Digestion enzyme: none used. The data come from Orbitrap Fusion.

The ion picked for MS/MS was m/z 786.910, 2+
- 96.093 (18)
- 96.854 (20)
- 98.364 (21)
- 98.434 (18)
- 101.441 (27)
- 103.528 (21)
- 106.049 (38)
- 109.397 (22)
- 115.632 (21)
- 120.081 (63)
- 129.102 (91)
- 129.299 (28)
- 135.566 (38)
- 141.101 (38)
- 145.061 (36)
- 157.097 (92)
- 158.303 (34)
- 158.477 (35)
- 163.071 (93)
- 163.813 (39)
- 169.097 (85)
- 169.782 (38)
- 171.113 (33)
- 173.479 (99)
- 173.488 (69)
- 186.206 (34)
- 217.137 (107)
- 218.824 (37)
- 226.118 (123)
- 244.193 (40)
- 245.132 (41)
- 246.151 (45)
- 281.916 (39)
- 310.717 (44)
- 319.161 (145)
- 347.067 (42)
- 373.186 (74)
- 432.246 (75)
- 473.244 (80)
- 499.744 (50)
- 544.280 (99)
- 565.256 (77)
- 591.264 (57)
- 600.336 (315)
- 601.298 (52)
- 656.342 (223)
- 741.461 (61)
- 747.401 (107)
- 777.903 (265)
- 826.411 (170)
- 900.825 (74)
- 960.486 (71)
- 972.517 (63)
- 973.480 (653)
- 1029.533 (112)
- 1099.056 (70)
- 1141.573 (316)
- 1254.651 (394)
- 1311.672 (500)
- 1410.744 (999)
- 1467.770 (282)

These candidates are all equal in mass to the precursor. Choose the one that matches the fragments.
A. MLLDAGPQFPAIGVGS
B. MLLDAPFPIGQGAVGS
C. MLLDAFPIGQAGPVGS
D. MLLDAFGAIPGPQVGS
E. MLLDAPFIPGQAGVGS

Answer: A (MLLDAGPQFPAIGVGS). The counts of b and y ions that match are 19 for A, 9 for B, 9 for C, 9 for D and 11 for E.

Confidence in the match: 0.99
Labelled peaks: y1 = 106.049, imm F = 120.081, int(GV-CO) = 129.102, int(PA-CO) = 141.101, y2-H2O = 145.061, int(GV) = 157.097, y2 = 163.071, int(PA) = 169.097, int(IG) = 171.113, a2 = 217.137, int(PQ) = 226.118, b2 = 245.132, y4 = 319.161, int(PQF) = 373.186, y5 = 432.246, b4 = 473.244, b5 = 544.280, y7 = 600.336, b6 = 601.298, y8 = 747.401, p-H2O^2 = 777.903, b8 = 826.411, y10 = 972.517, b9 = 973.480, y11 = 1029.533, b11 = 1141.573, b12 = 1254.651, b13 = 1311.672, b14 = 1410.744, b15 = 1467.770